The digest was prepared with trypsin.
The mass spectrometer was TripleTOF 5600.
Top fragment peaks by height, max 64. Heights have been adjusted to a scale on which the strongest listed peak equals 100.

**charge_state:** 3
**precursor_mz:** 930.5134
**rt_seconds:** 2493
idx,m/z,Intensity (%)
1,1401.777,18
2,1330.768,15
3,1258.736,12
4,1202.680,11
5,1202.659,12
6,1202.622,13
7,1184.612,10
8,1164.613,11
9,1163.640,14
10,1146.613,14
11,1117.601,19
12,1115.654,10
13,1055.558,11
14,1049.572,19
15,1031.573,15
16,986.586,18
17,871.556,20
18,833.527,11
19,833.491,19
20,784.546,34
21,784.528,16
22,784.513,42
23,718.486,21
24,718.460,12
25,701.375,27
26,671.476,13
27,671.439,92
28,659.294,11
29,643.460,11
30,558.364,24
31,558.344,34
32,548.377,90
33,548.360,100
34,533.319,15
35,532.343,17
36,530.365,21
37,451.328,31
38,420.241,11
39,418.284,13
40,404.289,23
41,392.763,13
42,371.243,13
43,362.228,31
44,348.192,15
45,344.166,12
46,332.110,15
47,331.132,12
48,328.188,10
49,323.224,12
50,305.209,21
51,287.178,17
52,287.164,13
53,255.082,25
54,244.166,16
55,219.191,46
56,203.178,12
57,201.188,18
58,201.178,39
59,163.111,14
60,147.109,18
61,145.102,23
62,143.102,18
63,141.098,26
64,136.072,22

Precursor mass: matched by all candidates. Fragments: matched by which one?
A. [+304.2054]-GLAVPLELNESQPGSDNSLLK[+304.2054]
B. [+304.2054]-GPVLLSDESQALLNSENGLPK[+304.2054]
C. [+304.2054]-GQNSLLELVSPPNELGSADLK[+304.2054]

Which one? B, [+304.2054]-GPVLLSDESQALLNSENGLPK[+304.2054]. The counts of b and y ions that match are 1 for A, 10 for B and 2 for C.

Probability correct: 99%
Peak labels: 332.110 = internal SDE | 362.228 = b1 | 530.365 = a3 | 548.377 = y2 | 558.364 = b3 | 671.439 = b4 | 718.486 = y4 | 784.528 = b5 | 871.556 = b6 | 986.586 = b7 | 1031.573 = y7-NH3 | 1202.659 = b9 | 1401.777 = b11